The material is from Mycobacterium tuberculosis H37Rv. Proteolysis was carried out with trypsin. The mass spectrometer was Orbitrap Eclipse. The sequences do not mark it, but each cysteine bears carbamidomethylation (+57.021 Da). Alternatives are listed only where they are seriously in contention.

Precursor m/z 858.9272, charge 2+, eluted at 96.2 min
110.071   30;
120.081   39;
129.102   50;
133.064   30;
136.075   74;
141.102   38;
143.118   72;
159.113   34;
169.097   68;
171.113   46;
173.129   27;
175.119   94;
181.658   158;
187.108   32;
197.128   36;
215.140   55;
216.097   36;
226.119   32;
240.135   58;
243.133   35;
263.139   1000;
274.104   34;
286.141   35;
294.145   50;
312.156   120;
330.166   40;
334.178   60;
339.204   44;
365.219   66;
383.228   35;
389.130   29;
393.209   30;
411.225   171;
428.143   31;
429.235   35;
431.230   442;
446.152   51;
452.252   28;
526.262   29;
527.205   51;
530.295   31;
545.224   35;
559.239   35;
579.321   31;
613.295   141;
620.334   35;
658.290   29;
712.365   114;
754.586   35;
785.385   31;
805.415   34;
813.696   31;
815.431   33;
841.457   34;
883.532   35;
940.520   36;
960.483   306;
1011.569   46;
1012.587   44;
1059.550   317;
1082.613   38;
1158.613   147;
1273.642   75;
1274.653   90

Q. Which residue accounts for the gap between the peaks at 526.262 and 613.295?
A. The residue mass of serine (S) is 87.032, which matches the gap of 87.033.

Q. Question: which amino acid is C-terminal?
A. Arginine, symbol R.

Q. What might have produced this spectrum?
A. IGDGTDVVTFVSSYTR (firm)

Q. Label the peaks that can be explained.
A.
1059.550	y9
960.483	y8
1158.613	y10
613.295	y5
712.365	y6
175.119	y1
1274.653	y11 13C
1273.642	y11
136.075	imm Y
143.118	a2
334.178	internal FVS
171.113	b2
120.081	imm F
286.141	b3
559.239	b6
274.104	internal DGT
526.262	y4
389.130	internal DGTD